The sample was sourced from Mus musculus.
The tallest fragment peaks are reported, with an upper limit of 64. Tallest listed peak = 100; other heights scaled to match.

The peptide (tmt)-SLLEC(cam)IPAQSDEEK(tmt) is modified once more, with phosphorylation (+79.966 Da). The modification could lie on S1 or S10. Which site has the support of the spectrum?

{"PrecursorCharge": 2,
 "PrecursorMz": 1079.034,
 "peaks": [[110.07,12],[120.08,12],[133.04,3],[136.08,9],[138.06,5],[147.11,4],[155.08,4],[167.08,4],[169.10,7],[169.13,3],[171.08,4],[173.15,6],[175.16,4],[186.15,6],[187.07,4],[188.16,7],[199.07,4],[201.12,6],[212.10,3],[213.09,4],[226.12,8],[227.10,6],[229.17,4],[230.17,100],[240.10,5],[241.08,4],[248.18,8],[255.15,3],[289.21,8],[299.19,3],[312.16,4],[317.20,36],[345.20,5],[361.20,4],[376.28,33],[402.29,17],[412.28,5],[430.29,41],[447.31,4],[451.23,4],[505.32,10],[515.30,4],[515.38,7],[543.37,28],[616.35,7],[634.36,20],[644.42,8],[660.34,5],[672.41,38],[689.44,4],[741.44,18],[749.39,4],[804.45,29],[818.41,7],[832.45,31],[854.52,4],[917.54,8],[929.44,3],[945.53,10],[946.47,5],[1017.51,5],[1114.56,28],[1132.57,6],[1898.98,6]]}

The modification is placed on S10, which gives (tmt)-SLLEC(cam)IPAQS(ph)DEEK(tmt). Checked against b1 at 317.20, b2 at 430.29 and b4 at 672.41: S10 fits, no fit for S1.

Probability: 99%
Interpreted peaks:
133.04 immonium C(cam)
169.10 int PA
230.17 tag ion
289.21 a1
317.20 b1
376.28 y1
402.29 a2
412.28 b2-H2O
430.29 b2
505.32 y2
515.38 a3
543.37 b3
616.35 y3-H2O
634.36 y3
644.42 a4
672.41 b4
749.39 y4
804.45 a5
818.41 y5-H3PO4
832.45 b5
917.54 a6
945.53 b6
946.47 y6-H3PO4
1017.51 y7-H3PO4
1114.56 y8-H3PO4